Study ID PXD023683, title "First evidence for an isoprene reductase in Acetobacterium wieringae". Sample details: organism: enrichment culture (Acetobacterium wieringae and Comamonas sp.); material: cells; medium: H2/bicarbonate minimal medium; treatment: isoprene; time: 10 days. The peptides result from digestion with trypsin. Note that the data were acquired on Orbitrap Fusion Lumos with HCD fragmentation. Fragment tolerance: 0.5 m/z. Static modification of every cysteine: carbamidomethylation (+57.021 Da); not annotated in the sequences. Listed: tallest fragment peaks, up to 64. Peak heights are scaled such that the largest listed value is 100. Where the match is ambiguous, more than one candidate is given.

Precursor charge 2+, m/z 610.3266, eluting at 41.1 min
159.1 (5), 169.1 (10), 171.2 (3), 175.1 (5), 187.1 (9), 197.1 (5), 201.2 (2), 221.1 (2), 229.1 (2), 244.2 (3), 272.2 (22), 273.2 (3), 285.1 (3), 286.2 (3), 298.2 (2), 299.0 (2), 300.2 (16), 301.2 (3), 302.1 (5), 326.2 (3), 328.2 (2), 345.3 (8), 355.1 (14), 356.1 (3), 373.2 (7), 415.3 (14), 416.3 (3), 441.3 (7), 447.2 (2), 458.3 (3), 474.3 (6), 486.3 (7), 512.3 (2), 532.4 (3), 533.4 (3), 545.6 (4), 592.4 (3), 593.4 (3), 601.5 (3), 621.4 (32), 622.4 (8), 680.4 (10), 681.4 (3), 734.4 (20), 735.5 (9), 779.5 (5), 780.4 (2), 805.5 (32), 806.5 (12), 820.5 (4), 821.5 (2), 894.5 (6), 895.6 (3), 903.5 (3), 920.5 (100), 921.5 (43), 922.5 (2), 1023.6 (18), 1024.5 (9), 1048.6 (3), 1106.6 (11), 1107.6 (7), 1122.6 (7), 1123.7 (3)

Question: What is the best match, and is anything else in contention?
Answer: LWDAIFEAVR
Assignment confidence: very strong
Other candidates: nothing close

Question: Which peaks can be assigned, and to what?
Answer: 159.1 (immonium W) | 175.1 (y1) | 272.2 (a2) | 300.2 (b2) | 328.2 (y3-NH3) | 345.3 (y3) | 415.3 (b3) | 416.3 (b3 isotope) | 458.3 (a4) | 474.3 (y4) | 486.3 (b4) | 601.5 (parent-H2O^2) | 621.4 (y5) | 622.4 (y5 isotope) | 734.4 (y6) | 735.5 (y6 isotope) | 805.5 (y7) | 806.5 (y7 isotope) | 903.5 (y8-NH3) | 920.5 (y8) | 921.5 (y8 isotope) | 1106.6 (y9) | 1107.6 (y9 isotope)

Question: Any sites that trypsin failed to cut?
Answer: No site was missed.